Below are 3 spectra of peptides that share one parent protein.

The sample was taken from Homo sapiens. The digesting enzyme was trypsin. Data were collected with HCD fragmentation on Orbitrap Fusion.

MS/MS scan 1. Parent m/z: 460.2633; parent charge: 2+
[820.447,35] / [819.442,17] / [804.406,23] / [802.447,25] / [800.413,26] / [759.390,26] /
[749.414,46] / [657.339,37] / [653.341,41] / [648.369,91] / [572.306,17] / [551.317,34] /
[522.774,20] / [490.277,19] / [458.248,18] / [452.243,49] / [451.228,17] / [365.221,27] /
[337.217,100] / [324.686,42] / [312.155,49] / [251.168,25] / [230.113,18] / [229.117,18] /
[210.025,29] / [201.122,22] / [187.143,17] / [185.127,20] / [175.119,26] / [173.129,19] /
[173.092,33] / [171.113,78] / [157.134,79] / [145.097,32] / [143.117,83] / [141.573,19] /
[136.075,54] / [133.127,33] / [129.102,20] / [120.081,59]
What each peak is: 337.22 y2+, 452.24 y3+, 551.32 y4+, 648.37 y5+, 324.69 y5++, 749.41 y6+, 820.45 y7+, 171.11 b2+, 133.13 y1-H2O+, 802.45 y7-H2O+, 143.12 a2+, 145.10 int(AT-CO), 173.09 int(AT), 312.16 int(PVD)
Best hit: VATPVDWK(+4.03) (0.99)

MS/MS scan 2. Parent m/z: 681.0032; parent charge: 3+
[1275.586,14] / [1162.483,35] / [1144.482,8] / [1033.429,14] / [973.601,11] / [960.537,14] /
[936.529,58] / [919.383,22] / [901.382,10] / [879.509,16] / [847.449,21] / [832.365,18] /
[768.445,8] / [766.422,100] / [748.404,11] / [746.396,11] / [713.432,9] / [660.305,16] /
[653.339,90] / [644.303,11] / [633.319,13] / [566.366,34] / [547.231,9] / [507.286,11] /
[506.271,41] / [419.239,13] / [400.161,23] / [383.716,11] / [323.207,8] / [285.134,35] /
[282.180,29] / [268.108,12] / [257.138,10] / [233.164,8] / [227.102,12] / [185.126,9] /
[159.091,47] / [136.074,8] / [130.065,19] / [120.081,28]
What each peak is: 185.13 y1+, 282.18 y2+, 419.24 y3+, 506.27 y4+, 653.34 y5+, 766.42 y6+, 383.72 y6++, 879.51 y7+, 936.53 y8+, 285.13 b2+, 400.16 b3+, 547.23 b4+, 660.31 b5+, 832.37 b7+, 919.38 b8+, 1162.48 b10+, 1275.59 b11+, 748.40 y6-H2O+, 901.38 b8-H2O+, 1144.48 b10-H2O+, 257.14 a2+, 120.08 imm. F, 159.09 imm. W
Best hit: FHDFLGDSWGILFSHPR(+10.01) (0.99)

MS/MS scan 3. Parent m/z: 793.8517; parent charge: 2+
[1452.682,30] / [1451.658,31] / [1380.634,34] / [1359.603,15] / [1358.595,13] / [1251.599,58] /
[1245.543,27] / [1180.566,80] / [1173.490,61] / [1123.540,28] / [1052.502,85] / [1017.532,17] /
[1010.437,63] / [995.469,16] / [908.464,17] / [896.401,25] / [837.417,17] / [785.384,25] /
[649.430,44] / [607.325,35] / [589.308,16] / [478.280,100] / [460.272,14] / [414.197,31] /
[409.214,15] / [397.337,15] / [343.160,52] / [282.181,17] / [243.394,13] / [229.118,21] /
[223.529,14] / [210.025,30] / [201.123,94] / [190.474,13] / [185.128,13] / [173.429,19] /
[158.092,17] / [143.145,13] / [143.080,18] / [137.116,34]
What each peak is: 478.28 y4+, 607.33 y5+, 896.40 y7+, 1010.44 y8+, 1173.49 y9+, 1358.60 y11+, 229.12 b2+, 343.16 b3+, 414.20 b4+, 460.27 y4-H2O+, 589.31 y5-H2O+, 201.12 a2+, 1359.60 y11+ isotope
Best hit: DINAYNC(+57.02)EEPTEK(+4.03) (0.99)

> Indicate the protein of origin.
Peroxiredoxin-6 (PRDX6, P30041).

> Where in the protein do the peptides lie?
FHDFLGDSWGILFSHPR (25-41), DINAYNCEEPTEK (85-97), VATPVDWK (175-182).

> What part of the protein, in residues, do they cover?
17% of the sequence (38 out of 224 residues).